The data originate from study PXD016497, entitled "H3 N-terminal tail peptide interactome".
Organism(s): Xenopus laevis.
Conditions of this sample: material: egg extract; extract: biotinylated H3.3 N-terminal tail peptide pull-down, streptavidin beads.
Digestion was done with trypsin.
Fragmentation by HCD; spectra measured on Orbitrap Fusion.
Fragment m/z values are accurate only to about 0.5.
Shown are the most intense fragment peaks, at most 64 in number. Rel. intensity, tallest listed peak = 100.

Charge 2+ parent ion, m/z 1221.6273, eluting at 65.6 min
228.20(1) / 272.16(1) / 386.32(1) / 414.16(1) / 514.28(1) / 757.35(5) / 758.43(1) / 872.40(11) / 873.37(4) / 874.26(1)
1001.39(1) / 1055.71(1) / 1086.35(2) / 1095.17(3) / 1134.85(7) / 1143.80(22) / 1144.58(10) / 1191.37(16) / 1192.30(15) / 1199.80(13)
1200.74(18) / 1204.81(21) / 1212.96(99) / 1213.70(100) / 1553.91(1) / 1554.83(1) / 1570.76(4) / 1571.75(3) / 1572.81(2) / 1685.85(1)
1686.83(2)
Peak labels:
272.16	y2 +PR
514.28	y4 +QN
758.43	y6 +IM
1213.70	y10
1570.76	y13 +EVE
1685.85	y14 +D
1143.80	y20^2+
228.20	b2 +RA
414.16	b4 +GE
757.35	b7 +LTE
872.40	b8 +D
1086.35	b19^2+
1212.96	parent-18^2+
873.37	b8 iso1
1571.75	y13 iso1
First choice: RAGELTEDEVERVVTIMQNPR
Confidence in the match: 99%
Mods: none; Molecular formula: C101H172N32O36S; Calculated monoisotopic mass: 2441.2333 Da; Mass error: +2.8 ppm; Explained intensity: 69%; Backbone bonds with an ion: 9 of 20; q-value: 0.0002; Species: Xenopus laevis; Measured neutral mass: 2441.240 Da; Order taken from the database: G3-E4, L5-E7, E9-E11, R12-T15, I16-M17, Q18-N19, P20-R21